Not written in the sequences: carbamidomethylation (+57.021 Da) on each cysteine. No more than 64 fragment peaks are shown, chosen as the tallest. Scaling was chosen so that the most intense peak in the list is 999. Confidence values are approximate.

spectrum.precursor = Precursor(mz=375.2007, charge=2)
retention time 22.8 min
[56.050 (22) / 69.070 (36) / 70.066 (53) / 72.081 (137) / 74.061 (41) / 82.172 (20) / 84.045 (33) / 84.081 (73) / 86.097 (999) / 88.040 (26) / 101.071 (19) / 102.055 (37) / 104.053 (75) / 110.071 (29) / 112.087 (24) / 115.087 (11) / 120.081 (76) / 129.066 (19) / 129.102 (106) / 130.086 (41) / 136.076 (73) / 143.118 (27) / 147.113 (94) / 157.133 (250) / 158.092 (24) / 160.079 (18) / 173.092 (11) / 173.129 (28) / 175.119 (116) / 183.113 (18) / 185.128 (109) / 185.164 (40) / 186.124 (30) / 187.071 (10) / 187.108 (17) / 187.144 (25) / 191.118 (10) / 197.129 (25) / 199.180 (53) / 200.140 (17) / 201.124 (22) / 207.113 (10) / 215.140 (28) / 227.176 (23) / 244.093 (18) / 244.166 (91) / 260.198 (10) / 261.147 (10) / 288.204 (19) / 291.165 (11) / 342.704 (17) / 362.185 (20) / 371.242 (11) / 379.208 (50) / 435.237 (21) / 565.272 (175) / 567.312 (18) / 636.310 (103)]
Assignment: IAGEFGR
Confidence: more likely than not
Observed mass: 748.387 Da
Peaks accounted for:
* 175.119 = y1
* 379.208 = y3
* 565.272 = y5
* 636.310 = y6
* 185.128 = b2
* 158.092 = y1-17
* 362.185 = y3-17
* 157.133 = a2
* 101.071 = internal AG-28
* 129.066 = internal AG
* 187.071 = internal GE
* 84.045 = E-18 immonium
* 86.097 = L/I immonium
* 102.055 = E immonium
* 112.087 = R-17 immonium
* 120.081 = F immonium

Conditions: For digestion, trypsin was used.